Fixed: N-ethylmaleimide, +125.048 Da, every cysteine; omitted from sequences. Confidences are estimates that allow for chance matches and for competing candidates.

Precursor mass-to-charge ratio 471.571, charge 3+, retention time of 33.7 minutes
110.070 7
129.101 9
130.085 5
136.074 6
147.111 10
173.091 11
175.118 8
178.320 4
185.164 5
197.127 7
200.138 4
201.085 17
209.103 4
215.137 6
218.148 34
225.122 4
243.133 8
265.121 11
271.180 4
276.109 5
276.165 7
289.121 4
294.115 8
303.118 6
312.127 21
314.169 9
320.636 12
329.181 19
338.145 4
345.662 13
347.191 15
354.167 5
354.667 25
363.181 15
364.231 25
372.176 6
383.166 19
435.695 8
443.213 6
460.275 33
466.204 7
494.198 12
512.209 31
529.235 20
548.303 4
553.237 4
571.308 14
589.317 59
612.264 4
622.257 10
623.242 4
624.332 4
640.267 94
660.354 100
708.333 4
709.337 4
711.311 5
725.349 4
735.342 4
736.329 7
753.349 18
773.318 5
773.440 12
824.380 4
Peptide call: SSHAEQIAELEAK
Reliability: very high, 99%
Modifications: none; Calculated mass: 1411.6943 Da; Matched intensity: 76%; Bonds covered: 10 of 12
Ion assignments:
110.070 7 imm(H)
129.101 9 y1-H2O+
130.085 5 y1-NH3+
136.074 6 n/a
147.111 10 y1+
173.091 11 int AE-CO
175.118 8 n/a
178.320 4 n/a
185.164 5 n/a
197.127 7 n/a
200.138 4 y2-H2O+
201.085 17 int AE
209.103 4 int HA
215.137 6 int EL-CO
218.148 34 y2+
225.122 4 int EL-H2O
243.133 8 int EL
265.121 11 n/a
271.180 4 n/a
276.109 5 n/a
276.165 7 n/a
289.121 4 n/a
294.115 8 b3-H2O+
303.118 6 n/a
312.127 21 b3+
314.169 9 int IAE
320.636 12 b6++
329.181 19 y3-H2O+
338.145 4 int HAE
345.662 13 n/a
347.191 15 y3+
354.167 5 int ELE-H2O
354.667 25 n/a
363.181 15 n/a
364.231 25 n/a
372.176 6 int ELE
383.166 19 b4+
435.695 8 n/a
443.213 6 int AELE
460.275 33 y4+
466.204 7 int HAEQ
494.198 12 b5-H2O+
512.209 31 b5+
529.235 20 n/a
548.303 4 n/a
553.237 4 n/a
571.308 14 y5-H2O+
589.317 59 y5+
612.264 4 n/a
622.257 10 b6-H2O+
623.242 4 b6-NH3+
624.332 4 n/a
640.267 94 b6+
660.354 100 y6+
708.333 4 n/a
709.337 4 n/a
711.311 5 n/a
725.349 4 n/a
735.342 4 b7-H2O+
736.329 7 b7-NH3+
753.349 18 b7+
773.318 5 n/a
773.440 12 y7+
824.380 4 b8+

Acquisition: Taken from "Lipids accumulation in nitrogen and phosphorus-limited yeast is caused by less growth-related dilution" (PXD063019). The study's record names Yarrowia lipolytica and Rhodotorula toruloides. Conditions of this sample: strain: IFO0880; material: cells; method: label-free data-dependent acquisition, Orbitrap Fusion Lumos. Protein digestion was performed with trypsin. Spectra were acquired by HCD fragmentation.